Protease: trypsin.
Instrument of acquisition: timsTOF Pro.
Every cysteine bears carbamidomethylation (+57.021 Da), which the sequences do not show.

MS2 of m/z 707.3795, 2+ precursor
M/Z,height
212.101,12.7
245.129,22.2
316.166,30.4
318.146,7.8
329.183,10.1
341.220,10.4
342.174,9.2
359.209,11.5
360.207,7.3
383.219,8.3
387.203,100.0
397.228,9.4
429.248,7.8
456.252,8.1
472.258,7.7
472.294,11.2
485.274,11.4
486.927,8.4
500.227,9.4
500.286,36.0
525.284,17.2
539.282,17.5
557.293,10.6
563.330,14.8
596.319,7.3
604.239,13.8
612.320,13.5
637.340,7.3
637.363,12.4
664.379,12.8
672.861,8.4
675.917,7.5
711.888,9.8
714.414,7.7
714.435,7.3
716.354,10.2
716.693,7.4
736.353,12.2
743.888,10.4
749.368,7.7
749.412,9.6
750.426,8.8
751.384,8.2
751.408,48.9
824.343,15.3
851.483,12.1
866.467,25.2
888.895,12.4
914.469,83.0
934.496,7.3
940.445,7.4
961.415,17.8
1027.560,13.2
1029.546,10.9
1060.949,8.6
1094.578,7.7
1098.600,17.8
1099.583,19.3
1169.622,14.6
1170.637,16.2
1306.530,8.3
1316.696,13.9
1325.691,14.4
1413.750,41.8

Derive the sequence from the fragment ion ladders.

The precursor ion at m/z 707.3795 carries charge 2+, so its neutral mass is 1412.744 Da.

Reading the y ions from the C-terminus, with water plus a proton (19.018) as the start:
y 563.330: +544.312 = a gap of unknown composition
y 664.379: +101.049 = T
y 751.408: +87.029 = S
y 914.469: +163.061 = Y
y 1027.560: +113.091 = L/I
y 1098.600: +71.040 = A
y 1169.622: +71.022 = A
y 1316.696: +147.074 = F
End of the y ladder to MH+: 97.06 = P

b-ion series, N-terminus onward, starting at 1.007 (a proton):
b2 245.129: +244.122 = a gap (could be F + P, or L/I + M, in either order)
b3 316.166: +71.037 = A
b4 387.203: +71.037 = A
b5 500.286: +113.083 = L/I

Combined: PFAALYST[gap 544.312]. These steps give only the mass of each gap. Any L could be I.

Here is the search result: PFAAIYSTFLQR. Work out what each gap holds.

544.312 = FLQR (calculated 544.312)
The whole peptide comes to 1412.745 Da, against 1412.744 measured.

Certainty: 99%
Labelled peaks:
b_2 245.13
b_3 316.17
a_4 359.21
b_4 387.20
a_5 472.29
b_5 500.29
y_4 563.33
y_5 664.38
y_6 751.41
y_7 914.47
y_8 1027.56
y_9 1098.60
y_10 1169.62
y_11 1316.70
p 1413.75